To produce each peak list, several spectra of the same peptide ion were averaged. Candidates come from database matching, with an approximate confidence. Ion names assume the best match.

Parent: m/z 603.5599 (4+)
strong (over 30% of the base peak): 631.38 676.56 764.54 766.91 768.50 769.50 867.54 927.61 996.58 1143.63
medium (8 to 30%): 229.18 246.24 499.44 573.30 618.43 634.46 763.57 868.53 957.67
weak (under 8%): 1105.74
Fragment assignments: {"768.50": "y7", "631.38": "y6", "764.54": "b7", "927.61": "b8", "867.54": "y8", "996.58": "y9", "1143.63": "y10", "676.56": "y17^3", "769.50": "y7 isotope", "766.91": "y20^3", "868.53": "y8 isotope", "618.43": "b6-NH3"}
Proposed sequence: LASLHIEYPMLFEVHNAAAER - probable
Chemical formula: C109H167N29O31S; Calculated monoisotopic mass: 2410.2104 Da; Bonds covered: 9 of 20; Order taken from the database: A2-L4, H5-E7, P9-L11, N16-R21

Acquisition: Sample origin: Zea mays. For these spectra the fragmentation method was HCD. The fragment scans are low resolution (about ±0.5 m/z).